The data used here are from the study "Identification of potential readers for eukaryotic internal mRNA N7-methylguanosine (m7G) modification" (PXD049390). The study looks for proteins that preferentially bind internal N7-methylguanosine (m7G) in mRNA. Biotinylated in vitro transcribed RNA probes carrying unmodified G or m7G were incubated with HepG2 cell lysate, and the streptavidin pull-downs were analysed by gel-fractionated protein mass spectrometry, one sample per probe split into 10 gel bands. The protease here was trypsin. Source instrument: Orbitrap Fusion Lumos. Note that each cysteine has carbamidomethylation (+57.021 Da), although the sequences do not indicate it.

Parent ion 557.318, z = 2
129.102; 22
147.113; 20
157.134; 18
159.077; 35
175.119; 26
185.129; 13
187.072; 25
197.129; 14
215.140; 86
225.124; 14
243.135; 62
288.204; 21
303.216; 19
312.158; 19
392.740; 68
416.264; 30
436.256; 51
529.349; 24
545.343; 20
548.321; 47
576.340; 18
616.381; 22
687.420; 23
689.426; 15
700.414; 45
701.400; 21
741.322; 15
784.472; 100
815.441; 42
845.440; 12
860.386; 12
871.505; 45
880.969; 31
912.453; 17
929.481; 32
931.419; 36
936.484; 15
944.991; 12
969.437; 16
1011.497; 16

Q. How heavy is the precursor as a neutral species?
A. 1112.621 Da. Working: subtract the proton mass 1.00728 from the m/z, then multiply by 2.

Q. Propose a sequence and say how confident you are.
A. ELSPAALEKR
Estimated confidence: 0.99

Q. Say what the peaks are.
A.
| m/z | ion |
|---|---|
| 157.13 | int(AL-CO) |
| 175.12 | y1 |
| 185.13 | int(AL) |
| 215.14 | a2 |
| 225.12 | b2-H2O |
| 243.14 | b2 |
| 303.22 | y2 |
| 312.16 | b3-H2O |
| 392.74 | y7^2 |
| 436.26 | y8^2 |
| 545.34 | y4 |
| 616.38 | y5 |
| 687.42 | y6 |
| 784.47 | y7 |
| 871.51 | y8 |

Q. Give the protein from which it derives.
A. Surfeit locus protein 6 (SURF6, O75683), residues 136 to 145.